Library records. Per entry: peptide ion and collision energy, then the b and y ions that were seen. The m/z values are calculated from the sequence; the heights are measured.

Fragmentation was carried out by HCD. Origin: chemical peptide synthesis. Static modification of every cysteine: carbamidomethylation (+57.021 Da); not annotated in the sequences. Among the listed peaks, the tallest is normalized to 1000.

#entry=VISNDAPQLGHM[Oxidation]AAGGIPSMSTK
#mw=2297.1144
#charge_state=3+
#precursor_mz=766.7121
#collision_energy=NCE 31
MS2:
(147.113,100) y1
(213.160,450) b2
(248.160,100) y2
(300.192,50) b3
(325.663,20) y6++
(335.193,190) y3
(466.233,90) y4
(529.262,30) b5
(553.265,70) y5
(600.299,30) b6
(650.318,1000) y6
(652.310,100) y13++
(680.821,40) y14++
(737.363,70) y15++
(763.402,30) y7
(801.392,20) y16++
(820.423,50) y8
(825.410,20) b8
(849.919,600) y17++
(873.436,20) b18++
(877.445,190) y9
(885.437,190) y18++
(942.951,90) y19++
(948.482,110) y10
(999.972,60) y20++
(1019.519,130) y11
(1043.488,360) y21++
(1166.554,70) y12
(1303.613,30) y13
(1360.635,90) y14
(1473.719,20) y15
(1698.830,30) y17
END

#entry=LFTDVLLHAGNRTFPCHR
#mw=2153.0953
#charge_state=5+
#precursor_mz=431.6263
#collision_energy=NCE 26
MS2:
(175.119,140) y1
(261.160,170) b2
(285.134,40) y4++
(312.178,30) y2
(405.865,20) y10+++
(451.551,700) y11+++
(472.209,20) y3
(477.234,20) b4
(489.246,360) y12+++
(526.941,470) y13+++
(544.264,20) y8++
(559.963,740) y14+++
(569.261,110) y4
(572.775,320) y9++
(576.303,20) b5
(598.306,1000) y15+++
(608.294,820) y10++
(631.988,430) y16+++
(676.823,890) y11++
(716.330,20) y5
(733.365,560) y12++
(789.907,270) y13++
(817.377,20) y6
(839.441,30) y14++
END

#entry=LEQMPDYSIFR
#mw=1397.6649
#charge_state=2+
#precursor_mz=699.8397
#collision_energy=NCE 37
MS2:
(175.119,160) y1
(243.134,290) b2
(322.187,60) y2
(371.193,280) b3
(435.271,30) y3
(449.227,80) y7++
(522.303,90) y4
(685.367,580) y5
(800.394,120) y6
(897.446,1000) y7
(1028.487,210) y8
(1156.546,110) y9
(1285.588,20) y10
END

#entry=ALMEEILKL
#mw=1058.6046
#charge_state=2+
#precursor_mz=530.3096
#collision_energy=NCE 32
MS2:
(132.102,220) y1
(185.128,530) b2
(260.197,540) y2
(316.169,30) b3
(373.281,220) y3
(438.249,40) y7++
(445.212,30) b4
(486.365,120) y4
(574.254,100) b5
(615.408,260) y5
(687.338,100) b6
(744.450,500) y6
(800.422,20) b7
(875.491,1000) y7
(988.575,60) y8
END

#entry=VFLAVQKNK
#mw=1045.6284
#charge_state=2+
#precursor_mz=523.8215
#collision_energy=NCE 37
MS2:
(147.113,70) y1
(247.144,1000) b2
(261.156,400) y2
(308.692,50) y5++
(344.211,90) y6++
(360.228,180) b3
(389.251,330) y3
(400.753,140) y7++
(431.265,80) b4
(474.287,110) y8++
(517.309,240) y4
(616.378,340) y5
(687.415,670) y6
(800.499,510) y7
(947.567,90) y8
END

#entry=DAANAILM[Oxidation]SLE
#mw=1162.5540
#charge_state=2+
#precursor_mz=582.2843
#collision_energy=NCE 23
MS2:
(148.060,1000) y1
(187.071,190) b2
(258.108,160) b3
(261.145,200) y2
(348.177,220) y3
(372.151,140) b4
(443.188,490) b5
(495.212,250) y4
(556.273,430) b6
(608.296,680) y5
(669.357,160) b7
(721.380,150) y6
(792.417,60) y7
(816.392,220) b8
(903.424,420) b9
(906.460,80) y8
(977.497,30) y9
(1016.508,130) b10
END

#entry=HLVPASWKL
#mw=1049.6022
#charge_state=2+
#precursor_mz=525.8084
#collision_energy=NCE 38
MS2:
(132.102,30) y1
(251.150,1000) b2
(260.197,320) y2
(350.219,680) b3
(446.276,50) y3
(447.271,20) b4
(518.309,60) b5
(533.308,40) y4
(604.345,20) y5
(605.341,120) b6
(701.398,180) y6
(791.420,40) b7
(800.466,80) y7
END

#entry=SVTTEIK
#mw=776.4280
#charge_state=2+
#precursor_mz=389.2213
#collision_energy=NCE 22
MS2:
(147.113,20) y1
(187.108,260) b2
(260.197,60) y2
(288.155,20) b3
(296.171,20) y5++
(389.239,50) y3
(490.287,60) y4
(591.335,1000) y5
(690.403,20) y6
END

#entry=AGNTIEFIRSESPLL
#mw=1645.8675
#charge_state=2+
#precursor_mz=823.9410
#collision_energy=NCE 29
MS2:
(129.066,30) b2
(132.102,120) y1
(243.109,160) b3
(245.186,100) y2
(342.239,500) y3
(344.156,320) b4
(429.271,150) y4
(457.241,120) b5
(545.288,350) b10++
(645.345,40) y6
(701.852,110) b13++
(758.394,50) b14++
(788.422,70) y14++
(801.446,230) y7
(914.531,170) y8
(1002.537,90) b9
(1061.599,370) y9
(1089.569,230) b10
(1190.642,1000) y10
(1218.611,240) b11
(1303.726,290) y11
(1305.643,520) b12
(1404.773,120) y12
(1515.780,50) b14
END

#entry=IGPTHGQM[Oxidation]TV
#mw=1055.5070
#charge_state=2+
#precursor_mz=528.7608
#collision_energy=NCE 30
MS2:
(110.071,281) immonium H
(118.086,183) y1
(171.113,402) b2
(219.134,805) y2
(366.169,232) y3
(419.697,537) b8++
(443.708,659) y8++
(470.221,549) b9++
(472.219,281) y9++
(506.272,329) b5
(688.308,122) y6
(691.352,610) b7
(838.388,610) b8
(886.409,317) y8
(939.435,207) b9
(943.430,1000) y9
END